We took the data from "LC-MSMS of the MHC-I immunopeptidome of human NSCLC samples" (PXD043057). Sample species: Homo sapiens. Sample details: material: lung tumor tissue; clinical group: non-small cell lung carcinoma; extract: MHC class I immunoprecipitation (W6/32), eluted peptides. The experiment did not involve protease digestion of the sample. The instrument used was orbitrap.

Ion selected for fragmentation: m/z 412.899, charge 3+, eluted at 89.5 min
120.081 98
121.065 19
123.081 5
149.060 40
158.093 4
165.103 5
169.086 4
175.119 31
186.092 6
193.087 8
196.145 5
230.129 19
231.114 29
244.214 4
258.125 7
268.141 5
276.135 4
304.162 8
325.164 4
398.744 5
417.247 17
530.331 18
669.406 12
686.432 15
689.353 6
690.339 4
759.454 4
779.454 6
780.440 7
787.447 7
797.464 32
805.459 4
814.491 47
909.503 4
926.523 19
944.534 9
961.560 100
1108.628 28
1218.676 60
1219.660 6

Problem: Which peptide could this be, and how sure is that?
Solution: QFFQRILER
Probability: 99%

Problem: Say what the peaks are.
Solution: imm F 120.081 | y1-NH3 158.093 | y1 175.119 | b2-H2O 258.125 | b2 276.135 | y2 304.162 | y6-H2O++ 398.744 | y3 417.247 | y4 530.331 | y5-NH3 669.406 | y5 686.432 | b5-H2O 689.353 | b5-NH3 690.339 | y6-NH3 797.464 | y6 814.491 | y7-NH3 944.534 | y7 961.560 | y8 1108.628